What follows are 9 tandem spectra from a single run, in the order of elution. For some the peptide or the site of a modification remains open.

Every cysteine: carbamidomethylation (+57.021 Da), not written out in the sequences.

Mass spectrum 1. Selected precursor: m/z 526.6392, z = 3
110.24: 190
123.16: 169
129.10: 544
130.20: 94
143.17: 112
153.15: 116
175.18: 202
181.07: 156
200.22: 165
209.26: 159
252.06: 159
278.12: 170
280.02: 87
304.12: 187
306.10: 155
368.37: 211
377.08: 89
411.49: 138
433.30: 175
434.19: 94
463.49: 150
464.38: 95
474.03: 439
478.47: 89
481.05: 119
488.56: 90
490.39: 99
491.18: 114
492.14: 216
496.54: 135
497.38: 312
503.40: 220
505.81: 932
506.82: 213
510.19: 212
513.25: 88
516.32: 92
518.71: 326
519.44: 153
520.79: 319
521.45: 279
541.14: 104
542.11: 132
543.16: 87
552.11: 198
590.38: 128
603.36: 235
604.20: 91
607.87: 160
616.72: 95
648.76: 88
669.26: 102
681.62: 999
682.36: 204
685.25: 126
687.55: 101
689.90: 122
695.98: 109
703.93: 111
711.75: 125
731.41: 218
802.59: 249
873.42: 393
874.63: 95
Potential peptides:
#1 AKFERPPVRPAGPR	good
Assigned peaks:
175.18 y1 +R
497.38 y5
474.03 y9^2+
552.11 y10^2+ +R
689.90 y12^2+ +FE
200.22 b2 +AK
463.49 b8^2+
520.79 prec-H2O^3+

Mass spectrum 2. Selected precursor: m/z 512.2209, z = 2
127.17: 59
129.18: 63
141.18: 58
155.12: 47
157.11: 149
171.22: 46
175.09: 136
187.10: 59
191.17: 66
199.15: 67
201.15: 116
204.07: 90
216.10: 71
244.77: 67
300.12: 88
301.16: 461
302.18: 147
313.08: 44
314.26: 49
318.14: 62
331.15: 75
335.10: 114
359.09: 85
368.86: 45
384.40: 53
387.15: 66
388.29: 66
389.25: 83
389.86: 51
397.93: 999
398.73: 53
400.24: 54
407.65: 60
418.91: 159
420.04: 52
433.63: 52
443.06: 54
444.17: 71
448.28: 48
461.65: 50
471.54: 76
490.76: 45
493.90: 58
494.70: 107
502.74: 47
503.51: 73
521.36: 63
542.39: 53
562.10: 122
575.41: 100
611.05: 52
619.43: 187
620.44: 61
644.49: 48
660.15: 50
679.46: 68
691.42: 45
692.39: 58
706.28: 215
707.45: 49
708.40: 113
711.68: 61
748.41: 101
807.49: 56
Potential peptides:
#1 EGMSGNLCR	firm
Assigned peaks:
175.09 y1 +R
335.10 y2 +C
448.28 y3 +L
562.10 y4 +N
619.43 y5 +G
706.28 y6 +S
187.10 b2 +EG
157.11 y1-H2O
300.12 b3-H2O
387.15 b4-H2O
444.17 b5-H2O
620.44 y5 M+1
707.45 y6 M+1

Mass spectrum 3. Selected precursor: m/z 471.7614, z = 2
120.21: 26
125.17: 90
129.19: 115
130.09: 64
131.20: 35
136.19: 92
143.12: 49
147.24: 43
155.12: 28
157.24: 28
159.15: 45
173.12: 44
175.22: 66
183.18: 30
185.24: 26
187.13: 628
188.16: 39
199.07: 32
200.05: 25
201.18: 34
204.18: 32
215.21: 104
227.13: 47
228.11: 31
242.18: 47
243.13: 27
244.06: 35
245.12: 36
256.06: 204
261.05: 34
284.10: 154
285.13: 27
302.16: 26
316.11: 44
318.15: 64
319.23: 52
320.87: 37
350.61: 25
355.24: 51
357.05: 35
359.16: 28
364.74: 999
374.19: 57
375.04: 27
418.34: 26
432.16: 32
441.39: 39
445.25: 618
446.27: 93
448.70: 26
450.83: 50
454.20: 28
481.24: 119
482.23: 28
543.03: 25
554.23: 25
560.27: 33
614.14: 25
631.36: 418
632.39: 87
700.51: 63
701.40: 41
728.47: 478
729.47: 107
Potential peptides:
#1 TIPWAQAR	fair
Assigned peaks:
175.22 y1 +R
374.19 y3 +QA
445.25 y4 +A
631.36 y5 +W
728.47 y6 +P
364.74 y6^2+
215.21 b2 +TI
187.13 a2
284.10 a3
159.15 Imm-W
446.27 y4 M+1
632.39 y5 M+1
729.47 y6 M+1

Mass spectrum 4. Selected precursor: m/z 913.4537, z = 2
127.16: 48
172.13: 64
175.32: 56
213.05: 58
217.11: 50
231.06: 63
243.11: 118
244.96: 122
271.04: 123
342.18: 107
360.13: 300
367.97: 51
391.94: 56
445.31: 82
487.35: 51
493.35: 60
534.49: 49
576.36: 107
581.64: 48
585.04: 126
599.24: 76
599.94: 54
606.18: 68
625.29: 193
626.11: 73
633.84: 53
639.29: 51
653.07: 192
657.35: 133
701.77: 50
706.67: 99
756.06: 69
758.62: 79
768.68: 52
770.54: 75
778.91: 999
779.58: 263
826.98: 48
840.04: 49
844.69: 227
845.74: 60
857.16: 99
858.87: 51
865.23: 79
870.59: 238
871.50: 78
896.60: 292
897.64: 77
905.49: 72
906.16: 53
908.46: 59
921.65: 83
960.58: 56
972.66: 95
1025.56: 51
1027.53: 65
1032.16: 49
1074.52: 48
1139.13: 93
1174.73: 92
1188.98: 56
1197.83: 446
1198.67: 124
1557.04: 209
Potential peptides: not identified

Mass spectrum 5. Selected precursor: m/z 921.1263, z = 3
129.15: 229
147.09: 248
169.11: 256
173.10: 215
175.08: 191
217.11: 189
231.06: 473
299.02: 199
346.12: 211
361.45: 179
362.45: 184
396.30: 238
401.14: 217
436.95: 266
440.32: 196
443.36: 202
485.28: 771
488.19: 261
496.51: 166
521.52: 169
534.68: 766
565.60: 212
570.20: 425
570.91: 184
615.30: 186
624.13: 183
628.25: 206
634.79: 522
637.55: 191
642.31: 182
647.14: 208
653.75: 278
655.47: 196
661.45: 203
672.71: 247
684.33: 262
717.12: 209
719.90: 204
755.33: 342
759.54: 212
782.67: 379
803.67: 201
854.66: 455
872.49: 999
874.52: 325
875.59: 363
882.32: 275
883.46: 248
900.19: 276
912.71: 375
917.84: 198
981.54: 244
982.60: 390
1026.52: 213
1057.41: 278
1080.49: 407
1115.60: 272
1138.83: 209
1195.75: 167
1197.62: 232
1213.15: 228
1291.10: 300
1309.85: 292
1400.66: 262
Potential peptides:
#1 AQHVGVGEDAVAPVDGGRATDRIEADR	speculative
Assigned peaks:
175.08 y1 +R
759.54 y6
874.52 y7 +D
1057.41 y20^2+
1213.15 y24^2+
169.11 b3^2+ +AQH
1080.49 b22^2+

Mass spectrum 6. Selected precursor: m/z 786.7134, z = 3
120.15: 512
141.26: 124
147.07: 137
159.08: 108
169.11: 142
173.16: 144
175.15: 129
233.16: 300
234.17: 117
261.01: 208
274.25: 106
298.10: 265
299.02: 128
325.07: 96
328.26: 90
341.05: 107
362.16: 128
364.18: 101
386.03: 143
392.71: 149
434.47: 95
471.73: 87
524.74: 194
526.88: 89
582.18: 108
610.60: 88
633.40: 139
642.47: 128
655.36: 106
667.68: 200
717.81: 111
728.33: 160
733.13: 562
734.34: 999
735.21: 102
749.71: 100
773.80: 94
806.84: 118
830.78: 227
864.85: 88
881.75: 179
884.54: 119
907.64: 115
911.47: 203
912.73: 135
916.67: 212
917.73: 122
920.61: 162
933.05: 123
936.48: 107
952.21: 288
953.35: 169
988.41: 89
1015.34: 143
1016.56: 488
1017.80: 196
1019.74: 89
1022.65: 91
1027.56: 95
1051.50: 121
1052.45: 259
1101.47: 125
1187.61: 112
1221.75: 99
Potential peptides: no reliable match

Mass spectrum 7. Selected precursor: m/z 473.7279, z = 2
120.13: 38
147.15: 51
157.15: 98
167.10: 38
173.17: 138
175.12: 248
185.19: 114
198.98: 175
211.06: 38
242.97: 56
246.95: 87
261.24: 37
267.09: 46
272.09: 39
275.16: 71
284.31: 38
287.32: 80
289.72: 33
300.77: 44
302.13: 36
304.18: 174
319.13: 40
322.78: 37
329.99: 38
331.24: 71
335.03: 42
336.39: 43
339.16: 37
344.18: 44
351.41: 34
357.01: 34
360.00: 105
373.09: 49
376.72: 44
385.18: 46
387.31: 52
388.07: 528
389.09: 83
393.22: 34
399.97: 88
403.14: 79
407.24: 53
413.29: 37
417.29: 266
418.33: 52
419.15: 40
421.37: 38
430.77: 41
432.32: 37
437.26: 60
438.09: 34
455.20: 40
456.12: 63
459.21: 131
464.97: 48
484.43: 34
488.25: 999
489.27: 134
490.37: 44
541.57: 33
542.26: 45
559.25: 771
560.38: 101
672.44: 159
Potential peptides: unidentified

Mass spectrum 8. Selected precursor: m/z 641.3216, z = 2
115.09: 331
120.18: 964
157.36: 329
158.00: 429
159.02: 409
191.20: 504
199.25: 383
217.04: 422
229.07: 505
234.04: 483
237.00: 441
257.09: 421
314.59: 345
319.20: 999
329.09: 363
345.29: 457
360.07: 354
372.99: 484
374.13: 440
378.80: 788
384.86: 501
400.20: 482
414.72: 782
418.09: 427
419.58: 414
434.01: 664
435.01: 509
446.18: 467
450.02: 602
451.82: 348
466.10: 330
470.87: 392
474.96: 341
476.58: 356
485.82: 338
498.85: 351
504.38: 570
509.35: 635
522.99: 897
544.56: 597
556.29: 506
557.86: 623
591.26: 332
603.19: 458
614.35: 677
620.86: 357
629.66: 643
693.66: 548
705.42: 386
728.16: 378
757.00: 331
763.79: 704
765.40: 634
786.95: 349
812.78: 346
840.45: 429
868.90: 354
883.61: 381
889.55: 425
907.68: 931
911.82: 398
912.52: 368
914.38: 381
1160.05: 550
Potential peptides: none found

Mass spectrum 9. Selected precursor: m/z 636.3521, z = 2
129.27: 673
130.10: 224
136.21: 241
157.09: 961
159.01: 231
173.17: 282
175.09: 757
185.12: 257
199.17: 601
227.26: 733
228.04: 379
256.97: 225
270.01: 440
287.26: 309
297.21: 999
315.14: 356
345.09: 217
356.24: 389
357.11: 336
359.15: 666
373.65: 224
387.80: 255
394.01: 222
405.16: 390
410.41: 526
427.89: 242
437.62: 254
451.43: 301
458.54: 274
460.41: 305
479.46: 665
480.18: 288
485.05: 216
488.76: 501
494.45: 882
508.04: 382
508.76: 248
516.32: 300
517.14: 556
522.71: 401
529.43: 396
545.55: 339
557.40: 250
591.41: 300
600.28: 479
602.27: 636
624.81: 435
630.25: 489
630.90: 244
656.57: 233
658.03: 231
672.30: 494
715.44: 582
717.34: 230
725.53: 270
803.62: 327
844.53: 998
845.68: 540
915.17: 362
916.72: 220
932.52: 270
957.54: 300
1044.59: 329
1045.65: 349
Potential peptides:
#1 LTNLDDAAVAIR	fair
Assigned peaks:
175.09 y1 +R
359.15 y3 +AI
600.28 y6 +AAV
715.44 y7 +D
557.40 b5
672.30 b6 +D
157.09 y1-H2O
529.43 y5 or y10^2+

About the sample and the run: Taxonomy: Methylorubrum extorquens PA1. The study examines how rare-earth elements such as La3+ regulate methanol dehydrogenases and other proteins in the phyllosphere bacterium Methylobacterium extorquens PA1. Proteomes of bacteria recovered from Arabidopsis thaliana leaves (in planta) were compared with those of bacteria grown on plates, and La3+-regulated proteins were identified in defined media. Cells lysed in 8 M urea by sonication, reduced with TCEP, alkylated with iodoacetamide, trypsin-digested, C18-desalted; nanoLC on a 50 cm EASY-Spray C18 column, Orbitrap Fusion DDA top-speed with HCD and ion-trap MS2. Sample details: strain: PA1; material: bacterial cells. The enzyme used for digestion was trypsin. Mass spectrometer Orbitrap Fusion, fragmentation HCD. Fragment tolerance: 0.5 m/z.